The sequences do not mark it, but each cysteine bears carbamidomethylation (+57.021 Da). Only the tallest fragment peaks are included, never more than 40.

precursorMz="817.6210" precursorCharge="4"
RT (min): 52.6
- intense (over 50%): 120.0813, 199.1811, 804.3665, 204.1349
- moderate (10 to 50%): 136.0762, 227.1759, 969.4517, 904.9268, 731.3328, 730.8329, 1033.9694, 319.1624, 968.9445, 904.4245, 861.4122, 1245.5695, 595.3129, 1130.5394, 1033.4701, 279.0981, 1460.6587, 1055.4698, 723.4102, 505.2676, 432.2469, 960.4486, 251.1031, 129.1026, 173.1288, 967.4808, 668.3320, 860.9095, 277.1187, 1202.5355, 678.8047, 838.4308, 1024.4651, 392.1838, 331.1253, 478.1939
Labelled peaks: [(204.13, "y2"), (319.16, "y3"), (432.25, "y4"), (595.31, "y5"), (723.41, "y6"), (838.43, "y7"), (967.48, "y8"), (1130.54, "y9"), (1245.57, "y10"), (1460.66, "y12"), (730.83, "y12++"), (804.37, "y13++"), (860.91, "y14++"), (904.42, "y15++"), (968.94, "y16++"), (1033.47, "y17++"), (227.18, "b2"), (505.27, "b4"), (668.33, "b5"), (1055.47, "b9"), (1202.54, "b10"), (129.10, "y1-H2O"), (678.80, "y11-NH3++"), (1024.47, "y17-H2O++"), (199.18, "a2"), (251.10, "internal YD-CO"), (277.12, "internal FE"), (279.10, "internal YD"), (331.13, "internal TDN"), (392.18, "internal IYD"), (478.19, "internal TDNF"), (120.08, "imm F"), (136.08, "imm Y"), (731.33, "y12++ iso1"), (861.41, "y14++ iso1"), (904.93, "y15++ iso1"), (969.45, "y16++ iso1"), (1033.97, "y17++ iso1")]
Candidates, best first: {"IIYDYGTDNFEESIFSQDYEDKYLDGK": "confident"}
Molecular formula: C148H207N31O53 | Theoretical neutral mass: 3266.4456 Da | Intensity explained: 97% | Backbone bonds with an ion: 19 of 26 | Source protein: Mimecan (OGN, P20774) | Organism: Homo sapiens

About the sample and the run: Taxon: Homo sapiens. The digesting enzyme was trypsin. Spectra were acquired by HCD fragmentation.